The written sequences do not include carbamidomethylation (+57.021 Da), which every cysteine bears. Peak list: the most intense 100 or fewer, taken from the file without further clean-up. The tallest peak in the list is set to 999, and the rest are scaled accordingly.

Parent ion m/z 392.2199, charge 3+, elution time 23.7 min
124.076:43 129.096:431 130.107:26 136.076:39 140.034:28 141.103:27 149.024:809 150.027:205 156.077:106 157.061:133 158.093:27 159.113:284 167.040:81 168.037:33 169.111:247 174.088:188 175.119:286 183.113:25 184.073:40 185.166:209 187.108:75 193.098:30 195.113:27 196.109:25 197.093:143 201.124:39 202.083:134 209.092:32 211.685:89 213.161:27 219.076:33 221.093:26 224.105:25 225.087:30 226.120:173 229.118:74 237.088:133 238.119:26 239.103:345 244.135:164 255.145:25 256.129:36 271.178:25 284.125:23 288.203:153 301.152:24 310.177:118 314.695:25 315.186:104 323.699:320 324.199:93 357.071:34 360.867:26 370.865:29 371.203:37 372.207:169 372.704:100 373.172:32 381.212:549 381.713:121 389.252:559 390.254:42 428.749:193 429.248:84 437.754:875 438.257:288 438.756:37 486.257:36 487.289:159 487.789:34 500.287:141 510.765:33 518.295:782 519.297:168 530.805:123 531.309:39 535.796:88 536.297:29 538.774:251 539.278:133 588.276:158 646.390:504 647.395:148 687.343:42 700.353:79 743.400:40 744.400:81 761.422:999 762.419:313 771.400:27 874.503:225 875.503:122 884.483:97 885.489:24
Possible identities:
1. NSVIDKETIR (prob. 99%)
Molecular formula: C49H87N15O18
Matched intensity: 64%
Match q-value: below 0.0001
Measured neutral mass: 1173.638 Da
Order taken from the database: none
Fragment assignments:
* 761.422 = y6
* 437.754 = y7++
* 518.295 = y4
* 389.252 = y3
* 381.212 = y6++
* 646.390 = y5
* 323.699 = y5++
* 762.419 = y6 iso1
* 438.257 = y7++ iso1
* 175.119 = y1
* 159.113 = int(SV-CO)
* 874.503 = y7
* 185.166 = int(VI-CO)
* 428.749 = y7-H2O++
* 174.088 = a2
* 372.207 = y6-H2O++
* 519.297 = y4 iso1
* 487.289 = y8++
* 288.203 = y2
* 647.395 = y5 iso1
* 500.287 = y4-H2O
* 202.083 = b2
* 530.805 = y9++
* 875.503 = y7 iso1
* 381.713 = y6++ iso1
* 315.186 = y5-NH3++
* 324.199 = y5++ iso1
* 429.248 = y7-H2O++ iso1
* 187.108 = int(SV)
* 229.118 = int(ID)
* 390.254 = y3 iso1
* 743.400 = y6-H2O
* 184.073 = b2-H2O
* 201.124 = int(ID-CO)
* 531.309 = y9++ iso1
* 438.756 = y7++ iso2
* 486.257 = int(IDKE)
* 487.789 = y8++ iso1
* 373.172 = int(DKE)
* 158.093 = y1-NH3
* 213.161 = int(VI)
* 314.695 = y5-H2O++
* 271.178 = y2-NH3
* 301.152 = b3
* 284.125 = b3-NH3

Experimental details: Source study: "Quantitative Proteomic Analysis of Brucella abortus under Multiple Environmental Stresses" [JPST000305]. Taxon: Brucella abortus. Experimental condition: strain: 104-M; material: cells. The protease used was trypsin. Spectra were acquired on Q Exactive.